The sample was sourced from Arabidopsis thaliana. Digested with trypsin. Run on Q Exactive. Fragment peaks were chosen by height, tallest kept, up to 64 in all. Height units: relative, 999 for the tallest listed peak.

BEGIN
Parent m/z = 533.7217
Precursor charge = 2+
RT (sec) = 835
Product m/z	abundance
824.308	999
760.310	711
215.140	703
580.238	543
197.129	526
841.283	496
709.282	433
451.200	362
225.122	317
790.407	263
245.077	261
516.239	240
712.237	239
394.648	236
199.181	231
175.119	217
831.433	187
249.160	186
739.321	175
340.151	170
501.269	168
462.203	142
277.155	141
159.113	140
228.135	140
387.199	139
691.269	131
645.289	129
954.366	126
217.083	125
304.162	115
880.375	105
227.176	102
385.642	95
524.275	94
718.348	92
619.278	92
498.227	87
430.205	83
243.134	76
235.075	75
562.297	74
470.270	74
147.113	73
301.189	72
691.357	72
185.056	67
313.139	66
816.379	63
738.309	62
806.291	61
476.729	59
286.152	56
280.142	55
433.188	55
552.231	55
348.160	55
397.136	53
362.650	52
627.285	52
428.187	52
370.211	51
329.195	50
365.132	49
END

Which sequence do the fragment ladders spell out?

The precursor appears at m/z 533.7217 with charge 2+; its neutral mass is 1065.429 Da.

We read the y series from the C-terminus, starting from water plus a proton (19.018):
y1 175.119: +156.101 = R
y2 304.162: +129.043 = E
y3 451.200: +147.038 = M(+15.99)
y4 580.238: +129.038 = E
y5 709.282: +129.044 = E
y6 824.308: +115.026 = D
Last y -> MH+ (whole peptide): 242.13 = a gap consistent with E + L/I, or K + N

Result: [242.13 Da]DEEM(ox)ER, incomplete where a mass is shown.

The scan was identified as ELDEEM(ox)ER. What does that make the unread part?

242.13 Da is EL, whose residues add up to 242.127.
Calculated mass 1065.428 Da; observed 1065.429 Da.

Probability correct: 0.99
Peak identities:
  824.31 y6
  760.31 y6-CH4SO
  215.14 a2
  580.24 y4
  709.28 y5
  451.20 y3
  225.12 b2-H2O
  516.24 y4-CH4SO
  175.12 y1
  340.15 b3-H2O
  387.20 y3-CH4SO
  691.27 y5-H2O
  645.29 y5-CH4SO
  304.16 y2
  243.13 b2
  806.29 y6-H2O
  286.15 y2-H2O
  433.19 y3-H2O